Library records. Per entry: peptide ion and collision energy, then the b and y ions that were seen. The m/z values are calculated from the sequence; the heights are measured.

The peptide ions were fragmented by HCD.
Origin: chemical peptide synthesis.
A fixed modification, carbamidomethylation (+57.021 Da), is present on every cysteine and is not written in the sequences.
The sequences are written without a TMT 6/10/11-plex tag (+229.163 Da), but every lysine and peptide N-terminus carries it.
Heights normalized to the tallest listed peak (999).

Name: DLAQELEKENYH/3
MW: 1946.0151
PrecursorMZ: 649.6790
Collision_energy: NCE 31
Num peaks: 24
156.08 999 y1
319.14 180 y2
345.20 90 b1
433.18 60 y3
458.28 80 b2
460.25 70 y5²⁺
524.77 40 y6²⁺
529.32 160 b3
562.23 30 y4
581.31 70 y7²⁺
645.83 20 y8²⁺
657.38 160 b4
693.41 200 b8²⁺
745.38 20 y10²⁺
757.93 230 b9²⁺
786.42 210 b5
801.92 20 y11²⁺
814.95 569 b10²⁺
896.48 390 b11²⁺
899.50 40 b6
919.48 30 y5
1028.55 30 b7
1048.53 40 y6
1161.61 10 y7

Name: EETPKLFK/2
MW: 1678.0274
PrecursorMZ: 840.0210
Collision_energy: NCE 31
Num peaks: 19
359.21 310 b1
376.28 509 y1
488.26 579 b2
522.31 90 b5²⁺
523.34 390 y2
545.87 709 y5²⁺
578.85 120 b6²⁺
589.30 669 b3
596.40 619 y6²⁺
636.43 180 y3
652.39 320 b7²⁺
660.92 430 y7²⁺
993.69 50 y4
1043.61 230 b5
1090.74 999 y5
1156.70 290 b6
1191.79 470 y6
1303.77 320 b7
1320.83 290 y7

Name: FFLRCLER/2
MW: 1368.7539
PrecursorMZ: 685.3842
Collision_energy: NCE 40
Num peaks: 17
175.12 999 y1
304.16 40 y2
377.24 300 b1
397.25 110 b4²⁺
417.25 70 y3
423.73 30 y6²⁺
477.27 50 b5²⁺
524.31 340 b2
533.81 30 b6²⁺
577.28 140 y4
598.33 130 b7²⁺
637.39 230 b3
733.38 10 y5
793.49 70 b4
953.52 20 b5
993.53 30 y7
1066.61 30 b6

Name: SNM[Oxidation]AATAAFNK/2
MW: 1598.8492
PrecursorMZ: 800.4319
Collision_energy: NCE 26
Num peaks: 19
317.20 539 b1
376.28 969 y1
431.25 420 b2
490.32 759 y2
578.28 310 b3
637.39 829 y3
649.32 350 b4
708.42 819 y4
720.35 490 b5
779.46 999 y5
821.40 529 b6
880.51 969 y6
892.44 480 b7
951.55 729 y7
963.48 460 b8
1022.58 609 y8
1110.55 410 b9
1224.59 350 b10
1283.66 260 y10

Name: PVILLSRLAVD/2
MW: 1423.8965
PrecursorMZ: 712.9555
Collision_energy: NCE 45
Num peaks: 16
233.11 120 y2
426.29 789 b2
504.84 390 b7²⁺
539.38 999 b3
561.38 80 b8²⁺
573.34 60 y5
596.90 80 b9²⁺
652.46 969 b4
660.37 110 y6
765.54 360 b5
773.45 110 y7
852.58 100 b6
886.54 140 y8
999.62 130 y9
1008.68 40 b7
1098.69 100 y10

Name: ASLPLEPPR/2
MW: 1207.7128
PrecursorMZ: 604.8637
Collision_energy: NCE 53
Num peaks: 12
175.12 749 y1
272.17 220 y2
301.21 519 b1
369.22 619 y3
388.24 999 b2
498.27 10 y4
501.32 869 b3
598.38 90 b4
611.35 20 y5
708.40 50 y6
711.46 80 b5
840.50 20 b6

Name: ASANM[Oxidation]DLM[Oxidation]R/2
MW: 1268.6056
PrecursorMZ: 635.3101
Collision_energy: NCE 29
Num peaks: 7
175.12 285 y1
301.21 285 b1
435.24 999 y3
573.32 143 b4
835.38 999 b6
948.47 143 b7
969.41 143 y8

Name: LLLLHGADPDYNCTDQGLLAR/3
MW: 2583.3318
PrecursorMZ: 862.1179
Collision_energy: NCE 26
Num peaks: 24
175.12 33 y1
246.16 33 y2
359.24 33 y3
410.29 100 b5²⁺
438.80 133 b6²⁺
474.32 100 b7²⁺
529.35 33 y5
531.83 999 b8²⁺
569.42 33 b3
637.87 200 b10²⁺
657.40 67 y6
682.51 133 b4
719.40 67 b11²⁺
761.85 200 y13²⁺
776.42 67 b12²⁺
819.57 33 b5
856.44 366 b13²⁺
873.48 67 y8
964.47 67 b15²⁺
1033.51 33 y9
1062.65 100 b8
1147.55 67 y10
1310.62 33 y11
1522.70 100 y13

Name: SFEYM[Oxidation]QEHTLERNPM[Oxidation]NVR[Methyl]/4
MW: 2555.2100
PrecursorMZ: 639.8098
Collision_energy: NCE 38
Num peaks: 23
189.13 230 y1
288.20 20 y2
317.20 70 b1
323.67 90 y5²⁺
402.25 70 y3
458.74 40 y7²⁺
464.27 200 b2
466.24 130 y11³⁺
523.26 60 y8²⁺
579.81 200 y9²⁺
593.31 999 b3
630.33 390 y10²⁺
637.64 30 b13³⁺
646.33 100 y5
649.29 80 b8²⁺
698.86 300 y11²⁺
756.38 609 b4
760.38 50 y6
763.38 190 y12²⁺
827.41 110 y13²⁺
903.41 100 b5
1031.47 40 b6
1160.51 40 b7

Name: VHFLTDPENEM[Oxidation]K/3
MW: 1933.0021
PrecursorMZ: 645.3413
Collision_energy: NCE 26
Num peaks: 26
307.19 140 b3²⁺
326.68 60 y3²⁺
329.24 30 b1
363.73 140 b4²⁺
376.28 260 y1
383.70 140 y4²⁺
414.25 130 b5²⁺
466.30 100 b2
471.77 969 b6²⁺
496.75 999 y6²⁺
520.29 60 b7²⁺
523.31 300 y2
554.26 90 y7²⁺
584.81 240 b8²⁺
613.37 140 b3
641.84 180 b9²⁺
652.35 220 y3
706.36 240 b10²⁺
726.45 100 b4
766.40 210 y4
827.50 90 b5
895.44 50 y5
942.52 519 b6
992.49 190 y6
1107.52 30 y7
1168.62 60 b8

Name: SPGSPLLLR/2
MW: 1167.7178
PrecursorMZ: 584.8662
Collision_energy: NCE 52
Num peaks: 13
175.12 999 y1
288.20 150 y2
317.20 629 b1
401.29 60 y3
471.28 240 b3
514.37 20 y4
558.31 829 b4
611.42 100 y5
655.36 50 b5
698.46 30 y6
755.48 40 y7
768.45 110 b6
852.53 80 y8